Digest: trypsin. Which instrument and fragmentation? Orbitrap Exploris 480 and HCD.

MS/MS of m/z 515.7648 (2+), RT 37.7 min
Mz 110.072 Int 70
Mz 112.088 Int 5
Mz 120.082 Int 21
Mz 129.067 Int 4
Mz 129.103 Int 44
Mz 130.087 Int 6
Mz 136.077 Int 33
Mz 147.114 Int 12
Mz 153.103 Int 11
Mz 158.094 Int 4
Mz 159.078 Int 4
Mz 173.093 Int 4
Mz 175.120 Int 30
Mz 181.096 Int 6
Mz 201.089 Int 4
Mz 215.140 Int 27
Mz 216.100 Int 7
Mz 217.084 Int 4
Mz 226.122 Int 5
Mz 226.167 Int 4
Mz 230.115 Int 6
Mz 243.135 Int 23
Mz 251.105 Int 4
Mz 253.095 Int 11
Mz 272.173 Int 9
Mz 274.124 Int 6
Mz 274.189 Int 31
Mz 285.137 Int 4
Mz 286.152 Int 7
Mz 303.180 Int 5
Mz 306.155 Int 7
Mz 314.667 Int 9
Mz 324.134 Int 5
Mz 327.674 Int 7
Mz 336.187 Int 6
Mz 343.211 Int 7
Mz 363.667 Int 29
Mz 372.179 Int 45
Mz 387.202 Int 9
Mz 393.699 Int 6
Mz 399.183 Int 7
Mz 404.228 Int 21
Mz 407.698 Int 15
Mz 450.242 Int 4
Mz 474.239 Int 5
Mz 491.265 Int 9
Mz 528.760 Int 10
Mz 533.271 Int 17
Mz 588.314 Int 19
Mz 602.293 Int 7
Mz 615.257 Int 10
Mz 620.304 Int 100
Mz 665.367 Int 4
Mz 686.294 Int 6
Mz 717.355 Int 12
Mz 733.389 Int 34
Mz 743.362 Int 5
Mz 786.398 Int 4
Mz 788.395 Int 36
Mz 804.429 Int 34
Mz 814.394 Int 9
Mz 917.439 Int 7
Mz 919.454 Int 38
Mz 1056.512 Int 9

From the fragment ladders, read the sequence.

The precursor ion (m/z 515.7648, charge 2+) has a neutral mass of 1029.515 Da.

Stepping through the y ions from the C-terminus, beginning from water plus a proton (19.018):
y1 175.120: +156.102 = R
y2 274.189: +99.069 = V
y? 588.314: +314.125 = a gap consistent with Q + W
y? 717.355: +129.041 = E
y? 788.395: +71.040 = A
y? 917.439: +129.044 = E
The gap from the last y ion to the whole peptide (MH+) is 113.08, which corresponds to L/I

Combined: LEAE[gap 314.125]VR. These steps give only the mass of each gap. L = Leu or Ile.

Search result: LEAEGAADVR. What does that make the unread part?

314.125: GAAD, 314.123 by calculation
Total: 1029.509 Da calculated, 1029.515 Da from the precursor.

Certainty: 90%
Close rivals: LEAELNADR, 5%
Fragment matches, assuming the first: [(788.395, "y8+"), (274.189, "y2+"), (175.120, "y1+"), (215.140, "a2+"), (243.135, "b2+"), (588.314, "y6+"), (717.355, "y7+"), (917.439, "y9+"), (112.088, "imm. R-NH3"), (158.094, "y1-NH3+")]
Further peaks fit a co-eluting peptide: KNTFHDAISETQR [z=3] - y2+ 303.180, y3+ 404.228, b4+ 491.265, y4+ 533.271, y5+ 620.304, y6+ 733.389, y7+ 804.429, b7+ 814.394, y8+ 919.454, y9+ 1056.512